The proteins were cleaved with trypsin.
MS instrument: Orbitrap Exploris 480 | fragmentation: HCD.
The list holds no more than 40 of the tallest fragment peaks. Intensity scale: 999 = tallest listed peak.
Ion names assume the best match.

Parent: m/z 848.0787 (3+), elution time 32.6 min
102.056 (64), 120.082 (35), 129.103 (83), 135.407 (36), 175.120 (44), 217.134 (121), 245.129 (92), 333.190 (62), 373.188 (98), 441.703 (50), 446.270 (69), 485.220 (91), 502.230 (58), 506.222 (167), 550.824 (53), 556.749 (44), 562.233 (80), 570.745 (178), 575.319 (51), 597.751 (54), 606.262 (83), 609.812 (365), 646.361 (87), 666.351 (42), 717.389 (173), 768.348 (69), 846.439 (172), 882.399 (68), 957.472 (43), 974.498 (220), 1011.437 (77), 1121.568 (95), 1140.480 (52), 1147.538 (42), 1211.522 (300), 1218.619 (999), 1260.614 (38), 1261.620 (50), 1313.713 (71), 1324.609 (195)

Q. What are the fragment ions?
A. 102.06: immonium E; 120.08: immonium F; 175.12: y(1); 217.13: internal PF-CO; 245.13: internal PF; 333.19: y(3); 373.19: internal PFQ; 441.70: b(7) 2+; 446.27: y(4); 485.22: b(4); 502.23: internal PFQE; 506.22: b(8) 2+; 562.23: b(9)-NH3 2+; 570.75: b(9) 2+; 575.32: y(5); 597.75: b(10)-NH3 2+; 606.26: b(10) 2+; 609.81: y(11) 2+; 646.36: y(6); 666.35: y(12) 2+; 717.39: y(7); 768.35: b(6); 846.44: y(8); 882.40: b(7); 957.47: y(9)-NH3; 974.50: y(9); 1011.44: b(8); 1121.57: y(10); 1140.48: b(9); 1211.52: b(10); 1218.62: y(11); 1260.61: b(11)-CH4SO; 1261.62: b(11)-CH4SO 13C; 1313.71: y(12)-H2O; 1324.61: b(11)

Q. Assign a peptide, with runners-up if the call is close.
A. M[Oxidation]VHTPWNEEAIPFQEAAEIGTR (prob. 99%)

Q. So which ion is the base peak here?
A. The signal at m/z 1218.619 corresponds to y(11), namely the last 11 residues (PFQEAAEIGTR), charge 1+.

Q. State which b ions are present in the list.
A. b4, b6, b7, b8, b9, b10 and b11.

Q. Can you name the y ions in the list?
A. y1, y3, y4, y5, y6, y7, y8, y9, y10, y11 and y12.

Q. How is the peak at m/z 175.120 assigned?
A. m/z 175.120 is labelled y(1), which refers to the last residue (R), charge 1+.